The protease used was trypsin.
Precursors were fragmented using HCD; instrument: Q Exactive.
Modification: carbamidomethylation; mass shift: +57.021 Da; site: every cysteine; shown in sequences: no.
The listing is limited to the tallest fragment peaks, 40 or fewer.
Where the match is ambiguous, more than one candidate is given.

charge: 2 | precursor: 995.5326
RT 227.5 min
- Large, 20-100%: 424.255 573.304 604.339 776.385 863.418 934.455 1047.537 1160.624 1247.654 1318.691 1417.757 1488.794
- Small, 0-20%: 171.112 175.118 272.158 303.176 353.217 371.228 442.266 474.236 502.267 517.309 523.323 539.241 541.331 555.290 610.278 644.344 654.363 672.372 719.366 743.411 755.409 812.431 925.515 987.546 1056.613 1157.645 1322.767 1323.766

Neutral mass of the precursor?
1989.051 Da = 2 × (m/z − 1.00728).

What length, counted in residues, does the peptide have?
20 residues.

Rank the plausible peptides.
VAMSLAVASLLASGDSTLQR
How sure: 0.99

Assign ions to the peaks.
934.455: y9, 863.418: y8, 1318.691: y13, 1047.537: y10, 1247.654: y12, 776.385: y7, 1417.757: y14, 573.304: b6, 604.339: y5, 1488.794: y15, 1160.624: y11, 175.118: y1, 812.431: b9-H2O, 925.515: b10-H2O, 672.372: b7, 555.290: b6-H2O, 743.411: b8, 719.366: y6, 502.267: b5, 303.176: y2, 517.309: y4, 371.228: int. SLAV, 654.363: b7-H2O, 171.112: b2, 272.158: int. SLA, 1056.613: b11